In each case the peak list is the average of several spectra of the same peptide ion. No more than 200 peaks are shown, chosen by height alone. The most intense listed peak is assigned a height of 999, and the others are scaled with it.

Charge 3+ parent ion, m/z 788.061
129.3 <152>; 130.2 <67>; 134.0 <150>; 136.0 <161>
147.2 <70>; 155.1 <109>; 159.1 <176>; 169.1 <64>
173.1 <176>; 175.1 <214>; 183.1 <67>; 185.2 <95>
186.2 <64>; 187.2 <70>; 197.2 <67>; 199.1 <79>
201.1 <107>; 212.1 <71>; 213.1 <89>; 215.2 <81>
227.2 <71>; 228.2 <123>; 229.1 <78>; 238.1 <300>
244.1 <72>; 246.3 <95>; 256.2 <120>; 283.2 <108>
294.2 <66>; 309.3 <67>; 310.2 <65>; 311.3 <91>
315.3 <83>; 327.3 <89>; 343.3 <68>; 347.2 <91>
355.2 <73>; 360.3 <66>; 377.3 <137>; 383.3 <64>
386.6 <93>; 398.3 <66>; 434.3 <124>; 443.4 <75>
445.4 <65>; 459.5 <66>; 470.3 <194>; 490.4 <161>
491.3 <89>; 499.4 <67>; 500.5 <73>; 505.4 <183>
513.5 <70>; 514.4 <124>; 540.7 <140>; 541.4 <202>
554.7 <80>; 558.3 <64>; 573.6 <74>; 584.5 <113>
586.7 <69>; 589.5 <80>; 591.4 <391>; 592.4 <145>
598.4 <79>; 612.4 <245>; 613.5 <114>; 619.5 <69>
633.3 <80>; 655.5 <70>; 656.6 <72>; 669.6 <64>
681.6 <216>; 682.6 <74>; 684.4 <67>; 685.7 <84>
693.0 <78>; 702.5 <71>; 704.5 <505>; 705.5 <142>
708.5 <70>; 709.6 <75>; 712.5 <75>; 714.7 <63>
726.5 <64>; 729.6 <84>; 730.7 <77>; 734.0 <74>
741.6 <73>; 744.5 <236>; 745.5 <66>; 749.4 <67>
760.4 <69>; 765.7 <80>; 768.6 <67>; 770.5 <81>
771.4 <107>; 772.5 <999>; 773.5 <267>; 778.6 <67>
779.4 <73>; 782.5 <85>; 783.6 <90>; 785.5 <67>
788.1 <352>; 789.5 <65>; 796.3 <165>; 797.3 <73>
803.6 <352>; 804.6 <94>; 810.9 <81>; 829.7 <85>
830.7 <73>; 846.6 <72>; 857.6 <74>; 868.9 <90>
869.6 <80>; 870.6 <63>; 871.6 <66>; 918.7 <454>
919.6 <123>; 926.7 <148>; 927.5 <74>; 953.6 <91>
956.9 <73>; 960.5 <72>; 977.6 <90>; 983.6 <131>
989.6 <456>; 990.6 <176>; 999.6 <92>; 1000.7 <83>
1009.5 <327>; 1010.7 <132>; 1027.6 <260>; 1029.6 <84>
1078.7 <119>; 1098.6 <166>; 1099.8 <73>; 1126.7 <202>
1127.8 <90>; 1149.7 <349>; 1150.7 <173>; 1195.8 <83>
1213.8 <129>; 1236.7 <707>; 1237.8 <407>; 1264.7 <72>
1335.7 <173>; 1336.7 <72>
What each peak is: [(175.1, "y1"), (246.3, "y2"), (377.3, "y3"), (490.4, "y4"), (591.4, "y5"), (704.5, "y6"), (803.6, "y7"), (918.7, "y8"), (989.6, "y9"), (1149.7, "y10"), (1236.7, "y11"), (1335.7, "y12"), (796.3, "y15^2"), (470.3, "b4"), (541.4, "b5"), (612.4, "b6"), (772.5, "b7"), (926.7, "b9"), (1027.6, "b10"), (514.4, "b10^2"), (1126.7, "b11"), (1213.8, "b12"), (360.3, "y3-NH3"), (1009.5, "b10-H2O"), (771.4, "b15-H2O^2"), (744.5, "a7"), (999.6, "a10"), (228.2, "b2 or y2-H2O"), (592.4, "y5 M+1"), (613.5, "b6 M+1"), (705.5, "y6 M+1"), (773.5, "b7 M+1"), (804.6, "y7 M+1"), (919.6, "y8 M+1"), (927.5, "b9 M+1"), (990.6, "y9 M+1"), (1010.7, "b10-H2O M+1"), (1127.8, "b11 M+1"), (1150.7, "y10 M+1"), (1237.8, "y11 M+1"), (1336.7, "y12 M+1")]
Peptide matches:
1. ARLEAAC[+57.0215]PGTVSC[+57.0215]ADVLTLMAR | 99%
Elemental formula: C97H168N30O32S3 | Cleavages seen: 17 of 21 | Residues whose order the peaks leave open: A1-E4, P8-G9

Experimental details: Biological source: Zea mays. Acquired with HCD fragmentation. The fragment scans are low resolution (about ±0.5 m/z).